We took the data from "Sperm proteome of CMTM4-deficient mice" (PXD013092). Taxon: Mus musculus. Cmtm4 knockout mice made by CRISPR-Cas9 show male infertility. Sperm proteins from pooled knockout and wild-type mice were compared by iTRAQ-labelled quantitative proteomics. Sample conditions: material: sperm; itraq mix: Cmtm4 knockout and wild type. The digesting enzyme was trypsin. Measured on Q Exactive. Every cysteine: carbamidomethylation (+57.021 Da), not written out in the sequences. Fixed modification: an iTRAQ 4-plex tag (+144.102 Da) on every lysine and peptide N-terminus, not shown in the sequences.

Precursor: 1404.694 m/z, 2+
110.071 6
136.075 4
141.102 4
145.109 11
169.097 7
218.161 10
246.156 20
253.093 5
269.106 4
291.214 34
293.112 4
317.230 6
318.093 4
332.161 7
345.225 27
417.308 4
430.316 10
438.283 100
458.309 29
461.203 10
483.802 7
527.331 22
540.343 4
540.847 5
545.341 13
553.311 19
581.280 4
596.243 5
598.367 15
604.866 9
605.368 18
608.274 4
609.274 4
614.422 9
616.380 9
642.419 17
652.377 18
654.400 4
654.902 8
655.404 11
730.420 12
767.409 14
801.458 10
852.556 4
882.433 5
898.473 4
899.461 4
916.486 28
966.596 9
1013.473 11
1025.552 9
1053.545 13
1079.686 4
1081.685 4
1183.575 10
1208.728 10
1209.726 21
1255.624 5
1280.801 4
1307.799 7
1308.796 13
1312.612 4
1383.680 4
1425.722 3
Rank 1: TVLSANADHMAQIEGLMDDVDFK 99%
Elemental formula: C115[13C]6H194N30[15N]2O40S2
Theoretical neutral mass: 2807.3714 Da
Explained intensity: 67%
Cleavages seen: 20 of 22
Order not shown by the fragments: M10-A11, G15-L16
Marked peaks:
438.283 → y2
291.214 → y1
458.309 → b3
916.486 → b8
345.225 → b2
527.331 → b4-H2O
246.156 → b1
553.311 → y3
652.377 → y4
598.367 → b5-H2O
767.409 → y5
545.341 → b4
1053.545 → b9
730.420 → b6
145.109 → intact tag
1013.473 → y7
218.161 → a1
801.458 → b7
1183.575 → y9
430.316 → a3
616.380 → b5
1025.552 → a9
317.230 → a2
110.071 → H immonium
882.433 → y6
1255.624 → b11
253.093 → internal DH
269.106 → internal HM
1312.612 → y10
899.461 → b8-NH3
1383.680 → b12